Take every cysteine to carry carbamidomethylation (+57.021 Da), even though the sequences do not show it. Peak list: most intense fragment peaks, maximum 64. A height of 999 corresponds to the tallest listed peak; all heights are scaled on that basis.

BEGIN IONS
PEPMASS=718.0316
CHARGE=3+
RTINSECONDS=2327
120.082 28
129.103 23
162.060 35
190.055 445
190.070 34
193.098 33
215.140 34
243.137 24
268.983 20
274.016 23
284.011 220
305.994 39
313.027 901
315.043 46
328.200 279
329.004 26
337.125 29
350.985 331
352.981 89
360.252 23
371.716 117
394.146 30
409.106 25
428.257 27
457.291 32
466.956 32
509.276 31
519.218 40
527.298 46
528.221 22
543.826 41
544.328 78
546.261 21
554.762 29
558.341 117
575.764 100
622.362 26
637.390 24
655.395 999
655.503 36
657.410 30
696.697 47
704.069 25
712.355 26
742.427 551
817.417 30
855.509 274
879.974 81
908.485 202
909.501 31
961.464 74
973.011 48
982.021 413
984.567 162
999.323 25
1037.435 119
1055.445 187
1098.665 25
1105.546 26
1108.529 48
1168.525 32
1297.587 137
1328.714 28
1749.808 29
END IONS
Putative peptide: (ac)-M(ox)FGSSEKETIELSPTGRPK, very high
PTMs: acetylation on the N-terminus and oxidation on M1
Elemental formula: C92H150N24O33S
Calculated monoisotopic mass: 2151.0518 Da
Cleavages seen: 10 of 18
Protein: Lymphoid-specific helicase (HELLS, Q9NRZ9)
Residues: 491-509
Organism: Homo sapiens
Observed mass: 2151.073 Da
Residues the ladder does not order: S4-T9, G16-K19
Peak labels: 655.395: y6 | 742.427: y7 | 190.055: b1 | 982.021: y18++ | 328.200: y6++ | 855.509: y8 | 908.485: y17++ | 1055.445: b9 | 984.567: y9 | 1297.587: b11 | 1037.435: b9-H2O | 371.716: y7++ | 558.341: y5 | 575.764: b10-H2O++ | 879.974: y16++ | 973.011: y18-H2O++ | 696.697: precursor-CH4SO+++ | 519.218: b9-H2O++ | 162.060: a1 | 215.140: internal TI | 457.291: y4 | 1168.525: b10 | 394.146: b3 | 337.125: b2 | 120.082: imm. F | 428.257: y8++ | 712.355: precursor-NH3+++ | 637.390: y6-H2O | 243.137: internal IE | 129.103: y1-H2O | 528.221: b9++

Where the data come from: The sample derives from Homo sapiens. Fragmentation = HCD.